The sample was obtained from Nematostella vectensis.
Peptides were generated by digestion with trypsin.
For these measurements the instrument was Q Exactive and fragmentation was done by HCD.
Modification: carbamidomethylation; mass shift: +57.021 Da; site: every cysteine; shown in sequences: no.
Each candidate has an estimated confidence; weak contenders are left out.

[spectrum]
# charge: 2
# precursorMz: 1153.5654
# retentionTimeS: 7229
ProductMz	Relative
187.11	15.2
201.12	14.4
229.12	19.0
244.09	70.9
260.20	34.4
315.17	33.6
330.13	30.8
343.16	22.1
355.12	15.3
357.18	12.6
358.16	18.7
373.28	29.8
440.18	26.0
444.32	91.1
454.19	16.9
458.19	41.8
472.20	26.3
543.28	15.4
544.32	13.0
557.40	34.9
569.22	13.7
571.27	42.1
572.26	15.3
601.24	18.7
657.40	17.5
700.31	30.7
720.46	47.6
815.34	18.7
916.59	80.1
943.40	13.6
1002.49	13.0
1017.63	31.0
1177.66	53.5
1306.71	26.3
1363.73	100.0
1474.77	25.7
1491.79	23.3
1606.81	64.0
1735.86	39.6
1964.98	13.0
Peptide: GADVDLEDQGECTPVYIALLK
Reliability: confident, 99%
Alternatives: none found
Mods: only the fixed ones
Calculated monoisotopic mass: 2305.1148 Da
Bond coverage: 16 of 20
Protein match: Myotrophin (NEMVEDRAFT_v1g242297, A7S233)
Species: Nematostella vectensis
Order not shown by the fragments: G1-D3, P14-V15, L20-K21
Labelled peaks: 201.12 [internal DL-CO], 229.12 [internal DL], 244.09 [b3], 260.20 [y2], 315.17 [a4], 330.13 [internal DVD], 343.16 [b4], 358.16 [internal DLE], 373.28 [y3], 440.18 [b5-H2O], 444.32 [y4], 458.19 [b5], 543.28 [a6], 557.40 [y5], 571.27 [b6], 657.40 [internal PVYIAL], 700.31 [b7], 720.46 [y6], 815.34 [b8], 916.59 [y8], 943.40 [b9], 1017.63 [y9], 1177.66 [y10], 1306.71 [y11], 1363.73 [y12], 1474.77 [y13-NH3], 1491.79 [y13], 1606.81 [y14], 1735.86 [y15]